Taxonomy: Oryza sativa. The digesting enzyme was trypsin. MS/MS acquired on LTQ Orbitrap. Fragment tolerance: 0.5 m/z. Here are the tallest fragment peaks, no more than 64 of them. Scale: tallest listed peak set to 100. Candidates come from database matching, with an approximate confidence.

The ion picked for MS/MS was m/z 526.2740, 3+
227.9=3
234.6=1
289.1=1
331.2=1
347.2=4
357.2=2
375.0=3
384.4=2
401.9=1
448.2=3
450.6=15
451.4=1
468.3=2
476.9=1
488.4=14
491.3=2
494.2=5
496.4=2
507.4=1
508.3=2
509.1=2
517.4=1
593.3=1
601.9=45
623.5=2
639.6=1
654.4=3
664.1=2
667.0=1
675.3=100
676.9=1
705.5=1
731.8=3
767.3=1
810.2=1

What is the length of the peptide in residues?
Peptide length = 13 residues.

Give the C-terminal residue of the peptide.
The residue is arginine (R).

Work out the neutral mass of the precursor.
Neutral mass = 3 × (m/z − 1.00728) = 1575.800 Da.

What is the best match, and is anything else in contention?
GGIFFC(+57.02)QIWHVGR
Probability correct: 85%
Alternative assignments: GGIFFC(+57.02)QLWHVGR (confidence 15%)

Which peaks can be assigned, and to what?
| m/z | ion |
|---|---|
| 448.2 | y7^2+ |
| 450.6 | y10^3+ |
| 468.3 | y4 |
| 488.4 | y11^3+ |
| 494.2 | a5 |
| 601.9 | y9^2+ |
| 654.4 | y5 |
| 675.3 | y10^2+ |
| 731.8 | y11^2+ |

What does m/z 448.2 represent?
It is y7^2+ at m/z 448.2: the last 7 residues (QIWHVGR), charge 2+.

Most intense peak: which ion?
The signal at m/z 675.3 is annotated y10^2+: the last 10 residues (FFCQIWHVGR), charge 2+.

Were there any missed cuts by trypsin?
Zero.